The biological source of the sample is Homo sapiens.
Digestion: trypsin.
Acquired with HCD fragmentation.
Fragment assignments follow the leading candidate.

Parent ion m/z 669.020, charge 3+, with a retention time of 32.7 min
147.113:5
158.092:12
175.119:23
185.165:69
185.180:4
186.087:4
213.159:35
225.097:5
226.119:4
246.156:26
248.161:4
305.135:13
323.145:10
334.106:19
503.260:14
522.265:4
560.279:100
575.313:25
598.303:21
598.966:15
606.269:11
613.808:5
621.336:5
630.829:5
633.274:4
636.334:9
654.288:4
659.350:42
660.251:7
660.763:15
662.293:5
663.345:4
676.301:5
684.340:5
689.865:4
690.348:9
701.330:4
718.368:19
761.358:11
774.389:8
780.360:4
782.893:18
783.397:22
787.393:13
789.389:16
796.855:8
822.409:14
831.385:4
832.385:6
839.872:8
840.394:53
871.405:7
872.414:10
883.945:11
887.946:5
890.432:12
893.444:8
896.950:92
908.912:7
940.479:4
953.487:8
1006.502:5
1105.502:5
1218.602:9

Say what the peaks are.
y1	147.113
a2	185.165
b2	213.159
y2	248.161
y5	575.313
y16(3+)	598.303
y11(2+)	621.336
parent-17(3+)	663.345
y12(2+)	689.865
y6	690.348
y13(2+)	718.368
y14-17(2+)	774.389
y14(2+)	782.893
y14(2+) isotope	783.397
y7	787.393
y16-18(2+)	887.946
y16(2+)	896.950
y17(2+)	953.487

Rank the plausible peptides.
1. VILDEGHAIRNPN[+0.9840]AQQTK (95%)